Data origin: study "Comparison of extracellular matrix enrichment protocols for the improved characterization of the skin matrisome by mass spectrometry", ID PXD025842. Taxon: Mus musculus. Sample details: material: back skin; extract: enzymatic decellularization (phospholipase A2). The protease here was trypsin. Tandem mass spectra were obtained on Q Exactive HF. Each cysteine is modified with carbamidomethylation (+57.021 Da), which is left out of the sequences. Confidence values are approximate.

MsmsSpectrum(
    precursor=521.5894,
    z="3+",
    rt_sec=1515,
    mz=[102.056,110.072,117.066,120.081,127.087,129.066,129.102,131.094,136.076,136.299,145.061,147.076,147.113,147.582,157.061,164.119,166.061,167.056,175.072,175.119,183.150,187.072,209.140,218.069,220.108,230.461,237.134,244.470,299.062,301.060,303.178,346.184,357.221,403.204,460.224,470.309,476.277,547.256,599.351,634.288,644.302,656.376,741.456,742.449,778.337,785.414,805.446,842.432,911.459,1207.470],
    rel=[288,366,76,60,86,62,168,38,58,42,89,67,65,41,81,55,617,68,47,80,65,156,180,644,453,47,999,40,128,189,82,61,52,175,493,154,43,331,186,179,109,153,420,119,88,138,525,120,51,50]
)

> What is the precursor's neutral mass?
The expression (m/z − 1.00728) × 3 evaluates to 1561.746 Da.

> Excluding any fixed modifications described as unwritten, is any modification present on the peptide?
Nope.

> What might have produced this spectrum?
RSLLEGEGSSSGGGGGR, 0.99

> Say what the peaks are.
175.119 is y1, 346.184 is y4, 403.204 is y5, 460.224 is y6, 547.256 is y7, 634.288 is y8, 778.337 is y10, 357.221 is b3, 470.309 is b4, 599.351 is b5, 656.376 is b6, 785.414 is b7, 842.432 is b8, 911.459 is b9-H2O, 102.056 is E immonium

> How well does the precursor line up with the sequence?
+1.2 ppm, based on a calculated m/z of 521.5888.